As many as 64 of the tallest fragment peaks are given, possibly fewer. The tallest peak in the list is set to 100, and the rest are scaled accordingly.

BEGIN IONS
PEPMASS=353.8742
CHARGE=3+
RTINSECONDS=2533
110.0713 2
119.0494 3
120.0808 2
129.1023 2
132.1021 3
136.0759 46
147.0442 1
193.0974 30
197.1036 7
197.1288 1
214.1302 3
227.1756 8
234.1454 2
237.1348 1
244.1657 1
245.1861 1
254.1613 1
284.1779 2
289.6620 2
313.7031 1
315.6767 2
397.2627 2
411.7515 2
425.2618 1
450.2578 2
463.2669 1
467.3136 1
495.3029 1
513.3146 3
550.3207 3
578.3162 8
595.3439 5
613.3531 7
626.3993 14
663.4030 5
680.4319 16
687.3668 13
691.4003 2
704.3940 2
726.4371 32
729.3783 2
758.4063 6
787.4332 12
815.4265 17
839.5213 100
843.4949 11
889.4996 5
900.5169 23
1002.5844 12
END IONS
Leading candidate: GYGRPRQII
Confidence in the match: very strong
Other contenders: none
Calculated monoisotopic mass: 1058.5985 Da | Mass error: +2.1 ppm | Matched intensity: 62% | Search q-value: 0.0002 | Protein: Transgelin (TAGLN, Q01995) | Taxon: Homo sapiens | Precursor neutral mass: 1058.601 Da | Residues the ladder does not order: G3-R4, P5-R6
Fragment matches: y1 132.1021; imm. Y 136.0759; a2 193.0974; internal GR 214.1302; y2-H2O 227.1756; y2 245.1861; internal RP 254.1613; y5^2 313.7031; y7-NH3^2 411.7515; internal PRQI 495.3029; y5 626.3993; b6 687.3668; a7 787.4332; b7 815.4265; y7 839.5213; y8 1002.5844

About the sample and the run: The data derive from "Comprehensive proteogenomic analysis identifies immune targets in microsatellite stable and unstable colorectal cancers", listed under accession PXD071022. Taxonomy: Homo sapiens. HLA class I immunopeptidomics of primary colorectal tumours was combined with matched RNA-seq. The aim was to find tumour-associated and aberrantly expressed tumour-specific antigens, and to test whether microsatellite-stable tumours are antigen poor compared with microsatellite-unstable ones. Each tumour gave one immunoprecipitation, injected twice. Sample conditions: material: primary tumor tissue (large intestine); clinical group: colorectal adenocarcinoma; extract: HLA class I peptides (W6/32 immunoprecipitation). Note that the peptides were measured with no protease digestion. Spectra from Orbitrap Ascend.